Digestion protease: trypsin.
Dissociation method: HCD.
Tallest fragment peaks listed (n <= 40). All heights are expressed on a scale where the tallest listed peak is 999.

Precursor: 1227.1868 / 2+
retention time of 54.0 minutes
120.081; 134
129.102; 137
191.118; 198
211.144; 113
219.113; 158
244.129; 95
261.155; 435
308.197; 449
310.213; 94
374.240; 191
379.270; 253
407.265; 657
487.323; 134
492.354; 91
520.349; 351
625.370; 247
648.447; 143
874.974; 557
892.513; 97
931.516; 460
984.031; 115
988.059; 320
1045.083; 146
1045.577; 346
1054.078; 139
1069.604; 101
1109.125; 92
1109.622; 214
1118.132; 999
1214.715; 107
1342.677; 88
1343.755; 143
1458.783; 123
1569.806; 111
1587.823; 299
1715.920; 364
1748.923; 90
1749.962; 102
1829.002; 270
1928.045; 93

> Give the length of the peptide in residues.
Residue count: 21.

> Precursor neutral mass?
Neutral mass = 2 × (m/z − 1.00728) = 2452.359 Da.

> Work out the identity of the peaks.
mz,ion
261.155,y(2)+ +NK
374.240,y(3)+ +I
487.323,y(4)+ +I
1214.715,y(10)+
1343.755,y(11)+ +E
1458.783,y(12)+ +D
1587.823,y(13)+ +E
1715.920,y(14)+ +K
1829.002,y(15)+ +I
1069.604,y(18)++ +PLV
1118.132,y(19)++ +P
219.113,b(2)+ +FA
625.370,b(6)+
984.031,b(17)++
129.102,y(1)-H2O+
244.129,y(2)-NH3+
1569.806,y(13)-H2O+
1109.125,y(19)-H2O++
1109.622,y(19)-NH3++
191.118,a(2)+
211.144,internal PL
308.197,internal PPL
310.213,internal PLV
407.265,internal PPLV
520.349,internal PPLVI
648.447,internal PPLVIK
120.081,imm F

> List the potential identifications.
FAPPLVIKEDELRESIEIINK
Probability: 99%

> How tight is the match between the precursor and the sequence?
Referenced to the computed m/z of 1227.1861, the error is +0.5 ppm.

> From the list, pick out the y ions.
y2, y3, y4, y10, y11, y12, y13, y14, y15, y18 and y19.

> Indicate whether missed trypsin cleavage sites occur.
Yes, 2; the enzyme did not cut after K8 and R13.

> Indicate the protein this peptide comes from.
Ornithine aminotransferase, mitochondrial (OAT, P04181), residues 414 to 434.